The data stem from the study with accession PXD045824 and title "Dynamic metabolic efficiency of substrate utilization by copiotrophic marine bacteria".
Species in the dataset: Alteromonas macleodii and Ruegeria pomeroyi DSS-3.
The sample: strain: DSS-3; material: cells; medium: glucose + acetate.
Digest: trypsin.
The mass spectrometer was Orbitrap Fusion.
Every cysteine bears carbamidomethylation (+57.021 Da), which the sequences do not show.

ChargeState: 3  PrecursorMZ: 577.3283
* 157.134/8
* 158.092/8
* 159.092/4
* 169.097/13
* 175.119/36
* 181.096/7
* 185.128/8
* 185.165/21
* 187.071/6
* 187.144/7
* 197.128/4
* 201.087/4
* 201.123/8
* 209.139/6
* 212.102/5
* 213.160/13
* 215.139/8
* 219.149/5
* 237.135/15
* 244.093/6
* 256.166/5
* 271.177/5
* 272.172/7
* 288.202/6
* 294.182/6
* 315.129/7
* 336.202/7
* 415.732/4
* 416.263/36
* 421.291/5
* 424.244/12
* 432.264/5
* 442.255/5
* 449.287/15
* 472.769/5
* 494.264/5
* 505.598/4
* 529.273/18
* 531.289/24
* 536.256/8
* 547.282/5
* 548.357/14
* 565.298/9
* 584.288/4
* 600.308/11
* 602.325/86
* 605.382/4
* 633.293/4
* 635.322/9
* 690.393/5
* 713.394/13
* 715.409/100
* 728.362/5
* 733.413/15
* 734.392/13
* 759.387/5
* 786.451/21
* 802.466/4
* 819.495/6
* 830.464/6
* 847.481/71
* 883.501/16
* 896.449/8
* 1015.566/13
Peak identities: 175.12 (y1+) | 288.20 (y2+) | 416.26 (y3+) | 531.29 (y4+) | 602.33 (y5+) | 715.41 (y6+) | 786.45 (y7+) | 883.50 (y8+) | 442.26 (y8++) | 213.16 (b2+) | 449.29 (b4+) | 548.36 (b5+) | 605.38 (b6+) | 847.48 (b8+) | 424.24 (b8++) | 472.77 (b9++) | 1015.57 (b10+) | 158.09 (y1-NH3+) | 271.18 (y2-NH3+) | 415.73 (b8-NH3++) | 185.17 (a2+) | 421.29 (a4+) | 157.13 (int. AI-CO) | 169.10 (int. PA) | 185.13 (int. AI) | 187.07 (int. AD) | 209.14 (int. VH-CO) | 212.10 (int. NP) | 237.14 (int. VH) | 244.09 (int. DQ) | 256.17 (int. AIA) | 315.13 (int. ADQ) | 336.20 (int. VVH)
Proposed sequence: LVVHVGQNPAIADQLR - almost certain, 99%
Chemical formula: C76H128N24O22 | Theoretical neutral mass: 1728.9635 Da | Bonds covered: 12 of 15 | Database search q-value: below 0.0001 | Protein: Glycosyltransferase (SPO3512, Q5LMQ1) | Location: 44-59 | Stretches of unproven order: L1-V2, V3-H4, Q7-N8